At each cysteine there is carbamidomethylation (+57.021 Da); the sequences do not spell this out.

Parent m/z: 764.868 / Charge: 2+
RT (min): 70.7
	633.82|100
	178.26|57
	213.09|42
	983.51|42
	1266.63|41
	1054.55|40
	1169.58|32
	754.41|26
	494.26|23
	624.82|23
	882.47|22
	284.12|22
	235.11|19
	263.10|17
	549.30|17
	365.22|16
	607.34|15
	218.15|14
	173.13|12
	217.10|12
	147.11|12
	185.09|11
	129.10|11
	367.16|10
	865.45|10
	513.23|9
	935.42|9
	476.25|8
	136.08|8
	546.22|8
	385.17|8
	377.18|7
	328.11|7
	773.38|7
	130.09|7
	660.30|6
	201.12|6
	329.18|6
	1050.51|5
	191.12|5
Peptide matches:
  FDPDATQFIEFAK: very strong, 99%
Modified residues: none
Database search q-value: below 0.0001
Ions assigned: 129.10: y1-H2O+, 130.09: y1-NH3+, 147.11: y1+, 185.09: int. DP-CO, 201.12: y2-NH3+, 213.09: int. DP, 218.15: y2+, 235.11: a2+, 263.10: b2+, 284.12: int. PDA, 328.11: int. DPD, 365.22: y3+, 377.18: int. TQF, 385.17: int. PDAT, 476.25: y4-H2O+, 494.26: y4+, 513.23: int. PDATQ, 546.22: b5+, 607.34: y5+, 624.82: y11-H2O++, 633.82: y11++, 660.30: int. PDATQF, 754.41: y6+, 865.45: y7-NH3+, 882.47: y7+, 983.51: y8+, 1054.55: y9+, 1169.58: y10+, 1266.63: y11+

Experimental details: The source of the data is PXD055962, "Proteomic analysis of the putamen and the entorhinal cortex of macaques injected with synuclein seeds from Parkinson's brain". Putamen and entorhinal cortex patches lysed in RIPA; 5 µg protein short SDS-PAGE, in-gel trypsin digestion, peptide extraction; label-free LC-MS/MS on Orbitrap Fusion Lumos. The sample: organism: Papio (baboon). Protein digestion was performed with trypsin. Spectra were acquired by HCD fragmentation; the instrument was Orbitrap Fusion Lumos.